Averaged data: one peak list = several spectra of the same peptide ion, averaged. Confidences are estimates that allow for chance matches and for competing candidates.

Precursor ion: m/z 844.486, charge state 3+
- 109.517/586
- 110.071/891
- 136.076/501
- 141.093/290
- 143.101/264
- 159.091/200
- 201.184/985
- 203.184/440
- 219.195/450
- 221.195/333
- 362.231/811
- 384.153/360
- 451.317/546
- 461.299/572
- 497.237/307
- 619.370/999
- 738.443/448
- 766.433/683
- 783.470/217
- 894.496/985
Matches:
#1 [iTRAQ8plex]-GVTGFQILPN[Deamidated]GNIVLHDK[iTRAQ8plex] 75%
#2 [iTRAQ8plex]-GVTGFQILPNGN[Deamidated]IVLHDK[iTRAQ8plex] 15%
The fragments leave the site open.
Taxon: Arabidopsis thaliana
Peak labels (best match): 110.071 imm(H), 362.231 b1, 384.153 internal PN[Deamidated]GN, 451.317 y1, 461.299 b2, 497.237 internal PN[Deamidated]GNI, 619.370 b4, 738.443 a5, 766.433 b5, 894.496 b6

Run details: Sample source (organism): Arabidopsis thaliana. How were the ions fragmented? By HCD.